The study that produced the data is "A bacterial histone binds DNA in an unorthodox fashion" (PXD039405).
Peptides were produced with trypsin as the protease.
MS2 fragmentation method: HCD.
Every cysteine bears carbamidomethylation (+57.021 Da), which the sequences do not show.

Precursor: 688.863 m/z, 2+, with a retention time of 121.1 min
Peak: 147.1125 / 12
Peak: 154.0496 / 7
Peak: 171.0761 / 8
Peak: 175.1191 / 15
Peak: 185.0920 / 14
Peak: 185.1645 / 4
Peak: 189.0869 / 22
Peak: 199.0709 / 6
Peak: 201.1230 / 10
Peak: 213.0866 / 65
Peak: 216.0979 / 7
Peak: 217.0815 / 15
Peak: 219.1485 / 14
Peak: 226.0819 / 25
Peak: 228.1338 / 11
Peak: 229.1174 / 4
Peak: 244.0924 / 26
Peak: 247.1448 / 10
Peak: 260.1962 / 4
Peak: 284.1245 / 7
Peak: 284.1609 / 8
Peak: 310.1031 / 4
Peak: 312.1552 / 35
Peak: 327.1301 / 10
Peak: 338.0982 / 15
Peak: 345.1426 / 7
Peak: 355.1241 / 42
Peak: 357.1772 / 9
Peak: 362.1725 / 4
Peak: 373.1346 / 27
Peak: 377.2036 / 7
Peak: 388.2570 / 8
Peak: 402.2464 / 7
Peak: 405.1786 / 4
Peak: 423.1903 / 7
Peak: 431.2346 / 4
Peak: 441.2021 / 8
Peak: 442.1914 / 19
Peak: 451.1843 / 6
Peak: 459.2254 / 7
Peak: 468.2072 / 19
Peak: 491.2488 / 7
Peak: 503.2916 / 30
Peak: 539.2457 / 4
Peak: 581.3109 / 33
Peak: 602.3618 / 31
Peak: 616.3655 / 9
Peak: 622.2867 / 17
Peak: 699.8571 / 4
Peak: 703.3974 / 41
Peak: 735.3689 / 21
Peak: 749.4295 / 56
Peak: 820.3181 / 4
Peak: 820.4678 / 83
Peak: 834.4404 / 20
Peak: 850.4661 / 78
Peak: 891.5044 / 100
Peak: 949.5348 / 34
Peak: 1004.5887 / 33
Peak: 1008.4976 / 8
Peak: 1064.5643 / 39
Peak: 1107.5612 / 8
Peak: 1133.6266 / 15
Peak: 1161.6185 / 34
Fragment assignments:
  175.1191 y1+
  402.2464 y3+
  503.2916 y4+
  602.3618 y5+
  749.4295 y6+
  820.4678 y7+
  891.5044 y8+
  1004.5887 y9+
  1133.6266 y10+
  244.0924 b2+
  373.1346 b3+
  226.0819 b2-H2O+
  355.1241 b3-H2O+
  468.2072 b4-H2O+
  539.2457 b5-H2O+
  216.0979 a2+
  345.1426 a3+
  201.1230 internal-VT
  219.1485 internal-FV-CO
  228.1338 internal-QV
  247.1448 internal-FV
  357.1772 internal-NEL
Sequence: ENELAAFVTQVR
Reliability: 99%
Not ruled out: none in contention
Mods: none
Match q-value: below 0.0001
Source protein: Cis/trans isomerase (cti, Q6MMH8)
Organism: Bdellovibrio bacteriovorus
Residues the ladder does not order: E1-N2, Q10-V11